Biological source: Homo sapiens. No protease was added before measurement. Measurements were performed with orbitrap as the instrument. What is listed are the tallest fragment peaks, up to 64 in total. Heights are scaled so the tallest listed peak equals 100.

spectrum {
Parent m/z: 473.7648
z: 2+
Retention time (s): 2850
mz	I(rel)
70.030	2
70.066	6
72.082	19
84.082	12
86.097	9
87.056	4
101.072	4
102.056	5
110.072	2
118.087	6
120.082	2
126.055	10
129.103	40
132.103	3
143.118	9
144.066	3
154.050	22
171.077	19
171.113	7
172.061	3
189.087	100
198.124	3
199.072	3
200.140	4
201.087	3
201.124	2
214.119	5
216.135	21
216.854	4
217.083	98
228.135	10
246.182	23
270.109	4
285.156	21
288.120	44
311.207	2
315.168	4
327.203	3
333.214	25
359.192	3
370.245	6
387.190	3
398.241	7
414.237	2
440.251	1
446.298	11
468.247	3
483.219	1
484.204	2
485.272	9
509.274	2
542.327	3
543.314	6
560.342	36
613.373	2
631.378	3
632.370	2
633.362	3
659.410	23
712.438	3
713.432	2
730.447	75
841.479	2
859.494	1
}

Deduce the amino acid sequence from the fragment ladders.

From precursor m/z 473.7648 and charge 2+, the neutral mass comes to 945.515 Da.

y-ion ladder, read starting at the C-terminus, from H2O plus a proton (19.018):
y1 118.087: +99.069 = V
y2 246.182: +128.095 = K
y3 333.214: +87.032 = S
y4 446.298: +113.084 = L/I
y5 560.342: +114.044 = N
y6 659.410: +99.068 = V
y7 730.447: +71.037 = A
y8 859.494: +129.047 = E
Final y -> MH+: 87.03 = S

Start at 1.007 (a proton) and follow the b series from the N-terminus:
b2 217.083: +216.076 = a gap consistent with C + L/I, or D + T, or E + S
b3 288.120: +71.037 = A
b4 387.190: +99.070 = V

The matching sequence is SEAVNLSKV, which has a calculated mass of 945.513 Da. The ladders do not distinguish L from I.

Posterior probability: 0.99
Explained peaks: 72.082 imm V, 84.082 imm K-NH3, 86.097 imm L/I, 87.056 imm N, 102.056 imm E, 118.087 y1, 143.118 int(AV-CO), 171.113 int(AV), 189.087 a2, 198.124 int(SK-H2O), 199.072 b2-H2O, 200.140 int(NL-CO), 201.087 int(EA), 201.124 int(LS), 214.119 int(VN), 216.135 int(SK), 217.083 b2, 228.135 int(NL), 246.182 y2, 270.109 b3-H2O, 285.156 int(AVN), 288.120 b3, 315.168 int(NLS), 327.203 int(VNL), 333.214 y3, 359.192 a4, 387.190 b4, 398.241 int(AVNL), 414.237 int(VNLS), 446.298 y4, 483.219 b5-H2O, 484.204 b5-NH3, 542.327 y5-H2O, 543.314 y5-NH3, 560.342 y5, 659.410 y6, 712.438 y7-H2O, 730.447 y7, 841.479 y8-H2O, 859.494 y8